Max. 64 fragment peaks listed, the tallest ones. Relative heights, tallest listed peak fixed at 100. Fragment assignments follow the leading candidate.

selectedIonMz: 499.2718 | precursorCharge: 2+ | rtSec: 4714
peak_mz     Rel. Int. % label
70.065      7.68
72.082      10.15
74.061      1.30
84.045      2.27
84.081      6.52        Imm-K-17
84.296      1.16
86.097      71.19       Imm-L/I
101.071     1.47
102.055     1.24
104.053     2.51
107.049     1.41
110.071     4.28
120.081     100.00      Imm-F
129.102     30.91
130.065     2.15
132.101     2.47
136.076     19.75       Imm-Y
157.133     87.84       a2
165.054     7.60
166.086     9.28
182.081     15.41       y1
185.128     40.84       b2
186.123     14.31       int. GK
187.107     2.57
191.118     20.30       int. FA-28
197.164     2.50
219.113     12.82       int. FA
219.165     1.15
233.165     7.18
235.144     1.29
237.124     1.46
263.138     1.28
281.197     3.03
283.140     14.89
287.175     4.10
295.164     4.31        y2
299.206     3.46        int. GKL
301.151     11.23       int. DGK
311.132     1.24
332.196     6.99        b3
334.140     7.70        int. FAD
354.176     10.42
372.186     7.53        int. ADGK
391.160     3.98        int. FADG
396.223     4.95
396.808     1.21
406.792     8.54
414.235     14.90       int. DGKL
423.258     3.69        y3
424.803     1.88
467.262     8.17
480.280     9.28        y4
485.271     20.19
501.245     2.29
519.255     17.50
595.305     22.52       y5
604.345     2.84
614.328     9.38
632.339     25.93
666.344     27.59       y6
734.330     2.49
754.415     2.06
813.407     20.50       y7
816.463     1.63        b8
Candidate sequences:
- ALFADGKLY - secure, 99%
Molecular formula: C48H72N10O13
Intensity explained: 69%
Bond coverage: 7 of 8
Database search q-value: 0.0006
Order taken from the database: A1-L2

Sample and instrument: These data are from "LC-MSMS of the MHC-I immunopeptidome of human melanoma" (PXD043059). The sample was sourced from Homo sapiens. Sample conditions: extract: MHC class I immunoprecipitated peptides. The samples were not digested with a protease. Acquisition instrument: orbitrap.